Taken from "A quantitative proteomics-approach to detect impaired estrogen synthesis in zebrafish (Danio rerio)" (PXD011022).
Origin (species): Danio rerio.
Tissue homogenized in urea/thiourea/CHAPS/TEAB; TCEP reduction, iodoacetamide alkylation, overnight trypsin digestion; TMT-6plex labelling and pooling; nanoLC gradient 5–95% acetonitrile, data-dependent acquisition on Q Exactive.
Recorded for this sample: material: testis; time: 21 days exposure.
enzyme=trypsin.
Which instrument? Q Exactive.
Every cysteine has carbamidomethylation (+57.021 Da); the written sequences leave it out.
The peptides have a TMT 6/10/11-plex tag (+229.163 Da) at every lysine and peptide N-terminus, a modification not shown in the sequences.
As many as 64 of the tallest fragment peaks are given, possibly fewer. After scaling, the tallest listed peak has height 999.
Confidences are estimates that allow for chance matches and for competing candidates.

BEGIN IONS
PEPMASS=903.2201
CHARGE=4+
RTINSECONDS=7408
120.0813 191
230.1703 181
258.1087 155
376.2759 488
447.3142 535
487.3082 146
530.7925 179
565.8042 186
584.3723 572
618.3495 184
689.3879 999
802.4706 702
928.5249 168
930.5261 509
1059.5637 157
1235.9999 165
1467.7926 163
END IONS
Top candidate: SAVMALQEASEAYLVGLFEDTNLCAIHAK
Confidence in the match: probable, 90%
PTMs: only the fixed ones; Chemical formula: C154[13C]8H259N37[15N]2O49S2; Precursor mass error: -3.1 ppm; Explained intensity: 88%; Bonds covered: 10 of 28; Neutral mass: 3608.851 Da
Marked peaks: 376.2759 y1+, 447.3142 y2+, 584.3723 y3+, 928.5249 y6+, 487.3082 b3+, 618.3495 b4+, 689.3879 b5+, 802.4706 b6+, 930.5261 b7+, 1059.5637 b8+, 258.1087 QE internal, 120.0813 immonium F, 230.1703 intact tag